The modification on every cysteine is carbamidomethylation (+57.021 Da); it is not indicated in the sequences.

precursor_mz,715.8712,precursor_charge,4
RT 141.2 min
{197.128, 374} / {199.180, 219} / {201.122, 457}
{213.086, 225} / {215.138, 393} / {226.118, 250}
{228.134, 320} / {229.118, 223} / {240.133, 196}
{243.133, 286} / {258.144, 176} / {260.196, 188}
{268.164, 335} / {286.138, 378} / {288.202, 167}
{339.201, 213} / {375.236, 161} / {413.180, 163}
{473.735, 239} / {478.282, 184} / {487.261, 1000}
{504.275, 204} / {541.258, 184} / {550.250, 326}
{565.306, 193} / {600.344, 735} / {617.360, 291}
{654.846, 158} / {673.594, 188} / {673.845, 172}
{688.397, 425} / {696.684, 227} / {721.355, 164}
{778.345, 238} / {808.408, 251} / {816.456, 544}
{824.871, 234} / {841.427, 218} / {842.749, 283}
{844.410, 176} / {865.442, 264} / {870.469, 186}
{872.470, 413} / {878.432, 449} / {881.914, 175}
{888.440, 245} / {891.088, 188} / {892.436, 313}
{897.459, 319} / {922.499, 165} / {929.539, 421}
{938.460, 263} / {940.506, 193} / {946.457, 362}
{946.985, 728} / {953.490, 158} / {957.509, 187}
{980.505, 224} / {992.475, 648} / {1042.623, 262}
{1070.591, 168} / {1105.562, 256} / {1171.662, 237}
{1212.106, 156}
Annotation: y2 +LR 288.202 | y3 +S 375.236 | y4 +E 504.275 | y5 +L 617.360 | y6 +A 688.397 | y7 +Q 816.456 | y8 +I 929.539 | y9 +I 1042.623 | y10 +E 1171.662 | y16++ 946.985 | y21++ 1212.106 | y21+++ 808.408 | y22+++ +V 841.427 | y24+++ +PA 897.459 | b3 +AVP 268.164 | b4 +A 339.201 | int. VAS-H2O 240.133 | int. VAS 258.144 | int. PAVASD 541.258
What it could be:
1. AVPAVASDEKPEEQTHEIIQALESLR (0.99)
Modifications: none
Chemical formula: C123H202N34O44
Monoisotopic mass: 2859.4614 Da
Error: -2.0 ppm
Intensity explained: 30%
Backbone bonds with an ion: 14 of 25
Protein: Armadillo repeat containing 6 (ARMC6, A0A671WP95)
Residues: 50-75
Observed mass: 2859.456 Da
Residues the ladder does not order: A1-V2, A6-K10, P11-H16, L25-R26

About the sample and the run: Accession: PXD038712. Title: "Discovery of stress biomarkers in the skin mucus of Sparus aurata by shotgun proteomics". Sample source (organism): Sparus aurata. Conditions of this sample: material: skin mucus; treatment: hypoxia. Protease: trypsin. The spectra were recorded on Q Exactive.